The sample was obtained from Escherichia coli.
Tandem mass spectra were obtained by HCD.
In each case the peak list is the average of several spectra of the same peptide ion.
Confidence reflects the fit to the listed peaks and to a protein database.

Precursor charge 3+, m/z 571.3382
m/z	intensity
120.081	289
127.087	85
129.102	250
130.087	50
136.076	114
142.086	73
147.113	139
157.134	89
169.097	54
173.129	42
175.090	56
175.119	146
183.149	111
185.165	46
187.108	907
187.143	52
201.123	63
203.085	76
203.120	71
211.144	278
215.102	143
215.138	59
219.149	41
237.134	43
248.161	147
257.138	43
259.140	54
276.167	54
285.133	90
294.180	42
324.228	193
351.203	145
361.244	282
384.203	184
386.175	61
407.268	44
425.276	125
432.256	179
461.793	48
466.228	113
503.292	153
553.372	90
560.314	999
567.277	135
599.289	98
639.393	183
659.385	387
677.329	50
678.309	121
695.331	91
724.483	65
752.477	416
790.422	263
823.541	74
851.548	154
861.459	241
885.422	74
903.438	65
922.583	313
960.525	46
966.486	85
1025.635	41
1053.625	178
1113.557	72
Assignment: LRQGLALVAMVGAGVTR (prob. 99%)
PTMs: none
Matched intensity: 46%
From protein: Bifunctional aspartokinase/homoserine dehydrogenase 2 (metL, P00562)
Protein's organism: Escherichia coli
Residues the ladder does not order: L1-A6, G14-V15
Marked peaks:
120.081	289	unknown
127.087	85	b2-17^2+
129.102	250	unknown
130.087	50	unknown
136.076	114	unknown
142.086	73	unknown
147.113	139	unknown
157.134	89	unknown
169.097	54	unknown
173.129	42	int(VT-28)
175.090	56	int(AM-28)
175.119	146	y1
183.149	111	unknown
185.165	46	unknown
187.108	907	unknown
187.143	52	unknown
201.123	63	int(VT)
203.085	76	int(AM)
203.120	71	unknown
211.144	278	unknown
215.102	143	unknown
215.138	59	unknown
219.149	41	unknown
237.134	43	unknown
248.161	147	unknown
257.138	43	unknown
259.140	54	y2-17
276.167	54	y2
285.133	90	unknown
294.180	42	unknown
324.228	193	unknown
351.203	145	unknown
361.244	282	unknown
384.203	184	unknown
386.175	61	unknown
407.268	44	unknown
425.276	125	unknown
432.256	179	y4
461.793	48	b9^2+
466.228	113	unknown
503.292	153	y5
553.372	90	unknown
560.314	999	y6
567.277	135	unknown
599.289	98	unknown
639.393	183	b6
659.385	387	y7
677.329	50	unknown
678.309	121	unknown
695.331	91	unknown
724.483	65	a7
752.477	416	b7
790.422	263	y8
823.541	74	a8
851.548	154	b8
861.459	241	y9
885.422	74	unknown
903.438	65	unknown
922.583	313	b9
960.525	46	y10
966.486	85	unknown
1025.635	41	a10
1053.625	178	b10
1113.557	72	unknown